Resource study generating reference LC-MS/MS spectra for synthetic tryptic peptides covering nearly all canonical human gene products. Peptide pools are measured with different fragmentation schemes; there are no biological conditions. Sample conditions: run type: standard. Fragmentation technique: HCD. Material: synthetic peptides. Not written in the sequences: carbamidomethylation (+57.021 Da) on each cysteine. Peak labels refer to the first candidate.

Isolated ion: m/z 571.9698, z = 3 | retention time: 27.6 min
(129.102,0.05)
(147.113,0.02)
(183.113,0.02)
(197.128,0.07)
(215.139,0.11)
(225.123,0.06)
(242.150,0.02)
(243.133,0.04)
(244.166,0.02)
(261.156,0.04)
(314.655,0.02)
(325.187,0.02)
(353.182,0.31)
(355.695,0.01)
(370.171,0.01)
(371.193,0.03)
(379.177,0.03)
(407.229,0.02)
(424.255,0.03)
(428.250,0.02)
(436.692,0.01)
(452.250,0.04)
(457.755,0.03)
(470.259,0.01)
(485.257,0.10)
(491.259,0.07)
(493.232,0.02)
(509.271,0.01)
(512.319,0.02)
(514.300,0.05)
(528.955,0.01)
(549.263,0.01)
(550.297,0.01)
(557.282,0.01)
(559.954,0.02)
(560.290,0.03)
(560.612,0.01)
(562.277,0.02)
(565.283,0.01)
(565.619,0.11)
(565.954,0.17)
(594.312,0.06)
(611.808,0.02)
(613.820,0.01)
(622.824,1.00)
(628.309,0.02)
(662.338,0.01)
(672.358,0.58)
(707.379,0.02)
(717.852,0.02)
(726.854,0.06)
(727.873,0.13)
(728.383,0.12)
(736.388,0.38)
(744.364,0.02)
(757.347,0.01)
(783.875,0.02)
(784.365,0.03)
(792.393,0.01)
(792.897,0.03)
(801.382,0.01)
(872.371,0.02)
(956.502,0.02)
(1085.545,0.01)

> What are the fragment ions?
{"y1": 147.113, "y2": 244.166, "y4": 428.250, "y8++": 457.755, "y9++": 514.300, "y10++": 594.312, "y11++": 622.824, "y12++": 672.358, "y13++": 736.388, "y13+++": 491.259, "y14+++": 528.955, "b2": 243.133, "b3": 371.193, "b4": 470.259, "b8": 956.502, "y1-H2O": 129.102, "y11-H2O++": 613.820, "y13-NH3++": 727.873, "b2-H2O": 225.123, "b3-H2O": 353.182, "b4-H2O": 452.250, "b5-H2O": 509.271, "b13-H2O++": 726.854, "a2": 215.139, "int. LQ": 242.150}

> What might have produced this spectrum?
ELQVGCIRTTQPSPK (high)